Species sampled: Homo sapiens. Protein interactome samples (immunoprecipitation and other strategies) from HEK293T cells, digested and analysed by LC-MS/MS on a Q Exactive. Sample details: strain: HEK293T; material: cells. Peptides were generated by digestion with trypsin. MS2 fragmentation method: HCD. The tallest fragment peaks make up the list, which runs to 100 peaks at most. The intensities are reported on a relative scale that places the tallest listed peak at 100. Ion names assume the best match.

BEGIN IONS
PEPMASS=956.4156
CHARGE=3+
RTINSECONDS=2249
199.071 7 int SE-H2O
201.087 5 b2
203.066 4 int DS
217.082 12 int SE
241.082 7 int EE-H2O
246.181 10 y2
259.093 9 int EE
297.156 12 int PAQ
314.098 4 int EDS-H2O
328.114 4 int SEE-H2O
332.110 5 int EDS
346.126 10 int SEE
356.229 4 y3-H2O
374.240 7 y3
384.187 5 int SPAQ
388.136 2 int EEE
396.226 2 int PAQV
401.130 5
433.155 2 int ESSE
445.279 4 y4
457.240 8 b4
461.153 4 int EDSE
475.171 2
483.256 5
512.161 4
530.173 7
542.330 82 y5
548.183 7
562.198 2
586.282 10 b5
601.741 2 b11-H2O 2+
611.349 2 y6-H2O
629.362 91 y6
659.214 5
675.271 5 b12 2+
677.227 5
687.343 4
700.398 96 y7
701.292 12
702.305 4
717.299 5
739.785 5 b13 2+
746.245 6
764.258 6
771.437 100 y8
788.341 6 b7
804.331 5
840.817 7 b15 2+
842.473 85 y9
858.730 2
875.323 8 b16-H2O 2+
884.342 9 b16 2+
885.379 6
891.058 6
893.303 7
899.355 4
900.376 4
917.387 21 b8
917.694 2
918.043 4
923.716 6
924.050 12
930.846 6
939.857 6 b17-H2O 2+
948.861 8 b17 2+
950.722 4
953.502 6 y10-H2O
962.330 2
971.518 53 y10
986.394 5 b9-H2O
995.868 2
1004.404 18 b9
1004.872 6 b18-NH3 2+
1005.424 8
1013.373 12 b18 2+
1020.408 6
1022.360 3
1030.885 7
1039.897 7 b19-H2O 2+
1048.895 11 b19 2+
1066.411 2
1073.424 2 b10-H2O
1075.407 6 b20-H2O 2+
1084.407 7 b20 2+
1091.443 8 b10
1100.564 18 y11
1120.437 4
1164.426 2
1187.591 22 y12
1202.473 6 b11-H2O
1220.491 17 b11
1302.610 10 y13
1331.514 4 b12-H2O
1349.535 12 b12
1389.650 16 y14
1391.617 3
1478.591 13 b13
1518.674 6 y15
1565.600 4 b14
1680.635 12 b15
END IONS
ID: AEKQEDSESSEEESDSEEAAASPAQVK (prob. 0.99)
PTMs: none | Elemental formula: C113H179N31O56 | Source protein: Treacle protein (TCOF1, Q13428) | Protein positions: 756-782 | Protein's organism: Homo sapiens | Observed mass: 2866.225 Da | Stretches of unproven order: A1-E2, K3-Q4, D6-S7, V26-K27